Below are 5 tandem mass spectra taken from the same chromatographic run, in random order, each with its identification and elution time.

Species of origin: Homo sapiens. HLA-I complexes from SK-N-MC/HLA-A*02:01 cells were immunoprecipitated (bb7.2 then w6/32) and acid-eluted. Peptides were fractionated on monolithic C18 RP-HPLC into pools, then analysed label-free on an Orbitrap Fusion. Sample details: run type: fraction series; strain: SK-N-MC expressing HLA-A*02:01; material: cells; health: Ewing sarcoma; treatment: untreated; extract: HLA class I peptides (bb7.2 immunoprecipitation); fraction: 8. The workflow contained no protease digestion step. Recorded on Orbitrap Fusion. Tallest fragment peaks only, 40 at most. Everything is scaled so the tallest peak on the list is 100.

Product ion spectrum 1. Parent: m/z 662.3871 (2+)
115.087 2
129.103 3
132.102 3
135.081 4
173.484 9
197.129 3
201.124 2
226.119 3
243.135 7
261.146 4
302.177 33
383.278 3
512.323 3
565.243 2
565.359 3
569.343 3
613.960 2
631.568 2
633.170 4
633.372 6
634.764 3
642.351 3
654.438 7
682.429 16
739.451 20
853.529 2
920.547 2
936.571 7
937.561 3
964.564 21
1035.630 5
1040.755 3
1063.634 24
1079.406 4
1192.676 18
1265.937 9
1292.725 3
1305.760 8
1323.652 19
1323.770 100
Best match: RILEGLGPQVEL
Estimated probability: 0.99
Fragment ions:
- 132.102: y1
- 243.135: y2-H2O
- 261.146: y2
- 383.278: b3
- 512.323: b4
- 569.343: b5
- 642.351: y6
- 654.438: a6
- 682.429: b6
- 739.451: b7
- 936.571: a9
- 964.564: b9
- 1035.630: a10
- 1063.634: b10
- 1192.676: b11
- 1323.770: precursor
Elution time: 81.3 minutes

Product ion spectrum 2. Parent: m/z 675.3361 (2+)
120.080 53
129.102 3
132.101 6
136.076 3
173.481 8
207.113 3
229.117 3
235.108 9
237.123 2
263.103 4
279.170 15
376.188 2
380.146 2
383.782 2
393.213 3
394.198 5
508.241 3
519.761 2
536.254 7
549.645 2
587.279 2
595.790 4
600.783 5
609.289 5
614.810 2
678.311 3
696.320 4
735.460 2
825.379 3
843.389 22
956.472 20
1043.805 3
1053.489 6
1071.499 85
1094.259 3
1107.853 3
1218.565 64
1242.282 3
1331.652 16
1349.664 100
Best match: KTYDTSFLDFL
Estimated probability: 0.99
Fragment ions:
- 120.080: F immonium
- 132.101: y1
- 136.076: Y immonium
- 207.113: internal SF-CO
- 229.117: internal LD
- 235.108: internal SF
- 263.103: internal DF
- 279.170: y2
- 376.188: b3-NH3
- 380.146: internal TYD
- 393.213: b3
- 394.198: y3
- 508.241: b4
- 536.254: b9++
- 600.783: b10-H2O++
- 609.289: b5
- 678.311: b6-H2O
- 696.320: b6
- 825.379: b7-H2O
- 843.389: b7
- 956.472: b8
- 1053.489: b9-H2O
- 1071.499: b9
- 1218.565: b10
- 1349.664: precursor
Elution time: 102.8 minutes

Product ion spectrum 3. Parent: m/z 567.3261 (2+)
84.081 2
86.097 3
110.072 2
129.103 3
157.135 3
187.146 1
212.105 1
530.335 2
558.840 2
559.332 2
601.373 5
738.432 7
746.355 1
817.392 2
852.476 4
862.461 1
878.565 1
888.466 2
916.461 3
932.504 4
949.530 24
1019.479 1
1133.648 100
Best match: ALPNHAIREL
Estimated probability: 0.99
Fragment ions:
- 86.097: L/I immonium
- 110.072: H immonium
- 157.135: a2
- 530.335: y4
- 601.373: y5
- 738.432: y6
- 852.476: y7
- 932.504: y8-NH3
- 949.530: y8
- 1133.648: precursor
Elution time: 42.3 minutes

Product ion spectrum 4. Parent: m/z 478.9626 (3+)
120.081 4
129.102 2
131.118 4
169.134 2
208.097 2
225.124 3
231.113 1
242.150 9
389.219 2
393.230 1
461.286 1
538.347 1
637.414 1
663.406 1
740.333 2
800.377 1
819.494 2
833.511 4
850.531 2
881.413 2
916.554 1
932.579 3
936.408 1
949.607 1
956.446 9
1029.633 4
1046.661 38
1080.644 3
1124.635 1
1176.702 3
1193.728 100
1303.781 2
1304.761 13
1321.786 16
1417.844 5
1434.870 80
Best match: LQFPVGRVHRLL
Estimated probability: 0.99
Fragment ions:
- 120.081: F immonium
- 225.124: b2-NH3
- 242.150: b2
- 389.219: b3
- 538.347: y4
- 637.414: y5
- 833.511: y7-NH3
- 850.531: y7
- 932.579: y8-NH3
- 949.607: y8
- 1029.633: y9-NH3
- 1046.661: y9
- 1176.702: y10-NH3
- 1193.728: y10
- 1303.781: b11
- 1304.761: y11-NH3
- 1321.786: y11
- 1434.870: precursor
Elution time: 67.3 minutes

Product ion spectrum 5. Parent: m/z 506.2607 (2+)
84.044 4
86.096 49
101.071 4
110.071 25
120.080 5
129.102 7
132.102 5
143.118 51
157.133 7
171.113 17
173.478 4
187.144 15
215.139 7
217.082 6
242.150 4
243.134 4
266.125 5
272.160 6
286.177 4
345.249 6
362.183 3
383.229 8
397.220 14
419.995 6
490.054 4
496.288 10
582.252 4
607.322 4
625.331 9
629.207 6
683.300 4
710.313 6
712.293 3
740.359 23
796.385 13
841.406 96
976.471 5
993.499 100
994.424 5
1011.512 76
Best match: GLTDEVHQL
Estimated probability: 0.99
Fragment ions:
- 84.044: E-H2O immonium
- 86.096: L/I immonium
- 101.071: Q immonium
- 110.071: H immonium
- 132.102: y1
- 143.118: a2
- 171.113: b2
- 187.144: internal LT-CO
- 215.139: internal LT
- 217.082: internal TD
- 242.150: y2-H2O
- 243.134: y2-NH3
- 266.125: internal HQ
- 272.160: b3
- 397.220: y3
- 496.288: y4
- 607.322: y5-H2O
- 625.331: y5
- 740.359: y6
- 841.406: y7
- 1011.512: precursor
Elution time: 56.5 minutes